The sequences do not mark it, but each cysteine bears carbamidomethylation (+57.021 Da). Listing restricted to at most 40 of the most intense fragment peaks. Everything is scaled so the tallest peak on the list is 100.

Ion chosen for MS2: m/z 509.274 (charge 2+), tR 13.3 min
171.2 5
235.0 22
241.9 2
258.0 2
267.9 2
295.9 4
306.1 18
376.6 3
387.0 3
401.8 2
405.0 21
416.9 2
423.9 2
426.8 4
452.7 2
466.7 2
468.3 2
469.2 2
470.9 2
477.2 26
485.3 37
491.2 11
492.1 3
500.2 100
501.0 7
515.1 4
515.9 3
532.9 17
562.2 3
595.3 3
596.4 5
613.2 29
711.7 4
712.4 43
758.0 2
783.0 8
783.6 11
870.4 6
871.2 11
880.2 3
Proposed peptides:
1. M[+15.9949]SAVQPQIK [99%]
Modified residues: oxidation on M1 | Chemical formula: C43H76N12O14S | Theoretical neutral mass: 1016.5325 Da | Backbone bonds with an ion: 6 of 8 | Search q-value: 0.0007 | From protein: Membrane protein insertase YidC (yidC, A0A2T5IIH7) | Protein positions: 88-96 | Measured neutral mass: 1016.533 Da | Order taken from the database: P6-I8
Fragment matches:
ion	m/z
y4	485.3
y6 +VQ	712.4
y7 +A	783.6
y8 +S	870.4
b2 +M[+15.9949]S	235.0
b3 +A	306.1
b4 +V	405.0
b5 +Q	532.9
b8 +PQI	871.2
y4-NH3	468.3
y5-H2O	595.3
y5-NH3	596.4
b4-H2O	387.0
b5-H2O	515.1
y5 or b6-NH3	613.2
prec-H2O(2+)	500.2

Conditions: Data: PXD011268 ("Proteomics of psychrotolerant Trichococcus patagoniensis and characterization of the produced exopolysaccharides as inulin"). The sample was sourced from Trichococcus patagoniensis. Sample conditions: strain: DSM 18806T; material: cells; treatment: growth at 30 °C; extract: French press lysate, in-gel tryptic digest; fraction: gel slice d. Enzyme: trypsin. Fragmentation was carried out by CID, with LTQ Orbitrap as the instrument. Low-resolution MS/MS; allow 0.5 m/z on fragment masses.